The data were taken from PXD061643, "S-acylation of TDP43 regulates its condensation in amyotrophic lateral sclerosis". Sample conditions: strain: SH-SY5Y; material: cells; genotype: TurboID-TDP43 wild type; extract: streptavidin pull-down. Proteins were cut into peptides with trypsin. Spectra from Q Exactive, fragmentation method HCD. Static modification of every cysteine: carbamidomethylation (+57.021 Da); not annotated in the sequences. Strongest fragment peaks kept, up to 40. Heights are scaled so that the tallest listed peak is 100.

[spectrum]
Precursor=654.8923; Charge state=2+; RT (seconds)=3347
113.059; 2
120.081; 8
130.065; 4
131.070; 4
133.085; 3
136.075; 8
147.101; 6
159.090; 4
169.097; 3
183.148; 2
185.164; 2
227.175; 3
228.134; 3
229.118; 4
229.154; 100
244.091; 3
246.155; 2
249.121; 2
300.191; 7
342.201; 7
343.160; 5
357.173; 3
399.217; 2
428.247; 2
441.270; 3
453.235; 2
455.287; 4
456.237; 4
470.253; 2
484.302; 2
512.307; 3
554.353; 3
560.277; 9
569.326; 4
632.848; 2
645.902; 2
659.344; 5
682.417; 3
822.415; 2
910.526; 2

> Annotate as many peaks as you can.
| m/z | ion |
|---|---|
| 229.154 | y2 +PL |
| 300.191 | y3 +A |
| 228.134 | b2 +VQ |
| 343.160 | b3 +D |
| 456.237 | b4 +L |
| 569.326 | b5 +L |
| 682.417 | b6 +L |
| 910.526 | b8 +LD |
| 428.247 | a4 |
| 169.097 | AP internal |
| 227.175 | LL internal |
| 229.118 | DL internal |
| 244.091 | QD internal |
| 342.201 | DLL internal |
| 357.173 | QDL internal |
| 441.270 | LLDV internal |
| 455.287 | DLLL internal |

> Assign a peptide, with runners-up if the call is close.
VQDLLLLDVAPL
ID confidence: very high

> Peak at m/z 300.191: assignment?
The ion y3 gives the peak at m/z 300.191; it corresponds to the last 3 residues (APL), charge 1+.

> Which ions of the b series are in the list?
b2, b3, b4, b5, b6 and b8.